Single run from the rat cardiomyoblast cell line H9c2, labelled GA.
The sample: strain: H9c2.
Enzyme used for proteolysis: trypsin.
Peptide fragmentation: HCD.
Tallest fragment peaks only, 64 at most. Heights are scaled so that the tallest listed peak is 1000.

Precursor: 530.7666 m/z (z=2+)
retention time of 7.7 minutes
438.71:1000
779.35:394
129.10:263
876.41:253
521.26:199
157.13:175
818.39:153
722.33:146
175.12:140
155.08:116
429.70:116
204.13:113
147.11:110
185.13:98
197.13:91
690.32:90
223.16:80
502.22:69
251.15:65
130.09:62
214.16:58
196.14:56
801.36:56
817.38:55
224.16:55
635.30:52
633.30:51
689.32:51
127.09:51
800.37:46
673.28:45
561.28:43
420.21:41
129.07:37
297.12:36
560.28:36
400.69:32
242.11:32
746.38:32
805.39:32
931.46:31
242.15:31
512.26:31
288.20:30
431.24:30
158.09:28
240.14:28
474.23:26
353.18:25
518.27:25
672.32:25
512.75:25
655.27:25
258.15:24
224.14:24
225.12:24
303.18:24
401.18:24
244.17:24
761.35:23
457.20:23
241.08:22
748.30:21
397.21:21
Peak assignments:
PG-CO internal	127.09
y1-H2O	129.10
y1-NH3	130.09
y1	147.11
PG internal	155.08
a2	157.13
b2	185.13
y2	204.13
PGS internal	242.11
y4	420.21
y9-H2O++	429.70
y9++	438.71
PGSSQ internal	457.20
y10++	474.23
y6	635.30
y7	722.33
y8-H2O	761.35
y8	779.35
y9	876.41
Best candidate: LAPGSSQSEGK
Certainty: 99%
PTMs: none; Theoretical neutral mass: 1059.5197 Da; Precursor mass error: -0.9 ppm; Matched intensity: 59%; Bond coverage: 8 of 10; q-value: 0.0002; Order not shown by the fragments: S6-Q7, S8-E9
Likely co-fragmented peptide: QLQEEQQR/2 at m/z 529.76, with y1 175.12, b2 242.15, y2 303.18, y3 431.24, y4 560.28, y5 689.32, y6 817.38